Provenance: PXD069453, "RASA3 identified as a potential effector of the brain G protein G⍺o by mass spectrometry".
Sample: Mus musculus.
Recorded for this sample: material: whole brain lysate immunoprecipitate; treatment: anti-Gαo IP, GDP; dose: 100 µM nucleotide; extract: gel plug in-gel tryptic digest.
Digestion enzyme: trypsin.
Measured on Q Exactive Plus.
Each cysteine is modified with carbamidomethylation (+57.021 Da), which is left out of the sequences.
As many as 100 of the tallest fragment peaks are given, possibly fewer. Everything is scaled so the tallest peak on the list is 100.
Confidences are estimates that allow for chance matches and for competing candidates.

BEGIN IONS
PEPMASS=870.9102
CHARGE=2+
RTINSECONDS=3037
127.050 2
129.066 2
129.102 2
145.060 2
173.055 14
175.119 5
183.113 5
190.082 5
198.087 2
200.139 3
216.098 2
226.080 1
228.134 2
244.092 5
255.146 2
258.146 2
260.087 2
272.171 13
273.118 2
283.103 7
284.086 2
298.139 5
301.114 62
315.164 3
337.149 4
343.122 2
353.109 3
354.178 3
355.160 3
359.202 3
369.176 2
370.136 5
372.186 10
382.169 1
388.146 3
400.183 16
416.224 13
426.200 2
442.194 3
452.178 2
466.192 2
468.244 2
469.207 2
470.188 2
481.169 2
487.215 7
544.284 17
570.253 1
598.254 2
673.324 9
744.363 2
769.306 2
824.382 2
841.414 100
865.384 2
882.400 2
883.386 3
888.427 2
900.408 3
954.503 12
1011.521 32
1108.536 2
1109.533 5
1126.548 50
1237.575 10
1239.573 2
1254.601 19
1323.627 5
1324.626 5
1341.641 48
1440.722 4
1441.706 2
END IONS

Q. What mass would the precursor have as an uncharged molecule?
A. Using (m/z − 1.00728) × 2, the mass is 1739.806 Da.

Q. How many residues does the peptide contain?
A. Length: 17 residues.

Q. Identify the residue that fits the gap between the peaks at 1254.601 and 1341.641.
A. The spacing comes out at 87.040. That corresponds to serine (S), residue mass 87.032.

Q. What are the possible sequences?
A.
#1 GDQVSQN[Deamidated]GLPAEQGSPR | high, 99%

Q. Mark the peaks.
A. 145.060 [a2] | 173.055 [b2] | 175.119 [y1] | 198.087 [int SQ-H2O] | 200.139 [int QV-CO] | 216.098 [int SQ] | 228.134 [int QV] | 244.092 [int DQ] | 255.146 [y2-NH3] | 272.171 [y2] | 273.118 [a3] | 283.103 [b3-H2O] | 284.086 [b3-NH3] | 298.139 [int PAE] | 301.114 [b3] | 315.164 [int QVS] | 359.202 [y3] | 372.186 [a4] | 382.169 [b4-H2O] | 388.146 [int SQN[Deamidated]G] | 400.183 [b4] | 416.224 [y4] | 426.200 [int PAEQ] | 469.207 [b5-H2O] | 470.188 [b5-NH3] | 487.215 [b5] | 544.284 [y5] | 570.253 [int PAEQGS] | 598.254 [b6-NH3] | 673.324 [y6] | 744.363 [y7] | 769.306 [b8-H2O] | 824.382 [y8-NH3] | 841.414 [y8] | 882.400 [b9-H2O] | 883.386 [b9-NH3] | 900.408 [b9] | 954.503 [y9] | 1011.521 [y10] | 1108.536 [y11-H2O] | 1109.533 [y11-NH3] | 1126.548 [y11] | 1237.575 [y12-NH3] | 1254.601 [y12] | 1323.627 [y13-H2O] | 1324.626 [y13-NH3] | 1341.641 [y13] | 1440.722 [y14]

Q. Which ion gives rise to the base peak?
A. The m/z 841.414 peak is y8, meaning the last 8 residues (PAEQGSPR), charge 1+.